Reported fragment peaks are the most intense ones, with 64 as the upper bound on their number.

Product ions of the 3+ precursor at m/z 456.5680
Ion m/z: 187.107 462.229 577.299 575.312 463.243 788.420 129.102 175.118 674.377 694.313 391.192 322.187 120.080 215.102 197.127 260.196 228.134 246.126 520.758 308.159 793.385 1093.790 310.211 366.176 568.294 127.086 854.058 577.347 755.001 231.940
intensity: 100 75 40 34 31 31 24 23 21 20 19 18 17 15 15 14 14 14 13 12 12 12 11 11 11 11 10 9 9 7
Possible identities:
1) DVLDHNVIASER - 99%
Mods: none | Monoisotopic mass: 1366.6841 Da | Precursor error: -1.4 ppm | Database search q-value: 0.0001 | Protein match: Magnesium transport protein CorA (corA, A0R2B8) | Residues: 257-268 | Species: Mycolicibacterium smegmatis
Explained peaks: 175.12 = y1 +R | 391.19 = y3 +SE | 462.23 = y4 +A | 575.31 = y5 +I | 674.38 = y6 +V | 788.42 = y7 +N | 463.24 = y8(2+) +H | 520.76 = y9(2+) +D | 577.30 = y10(2+) +L | 215.10 = b2 +DV | 694.31 = b6 | 793.39 = b7 +V | 568.29 = y10-H2O(2+) | 187.11 = a2 | 366.18 = internal LDH

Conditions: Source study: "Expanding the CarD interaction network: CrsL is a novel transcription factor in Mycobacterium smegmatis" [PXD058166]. Biological source: Mycolicibacterium smegmatis. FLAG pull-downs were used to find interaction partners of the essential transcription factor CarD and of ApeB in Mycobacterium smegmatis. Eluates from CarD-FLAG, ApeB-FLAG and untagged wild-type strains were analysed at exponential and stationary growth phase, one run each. Sample details: material: cells; genotype: ApeB-FLAG; treatment: anhydrotetracycline induction; dose: 10 ng/mL anhydrotetracycline; time: stationary phase (24 h); medium: Middlebrook 7H9 with 0.2% glycerol and 0.05% Tween 80; extract: anti-FLAG immunoprecipitation eluate. The digestion used trypsin. Fragmentation: HCD; instrument: Orbitrap Fusion Lumos.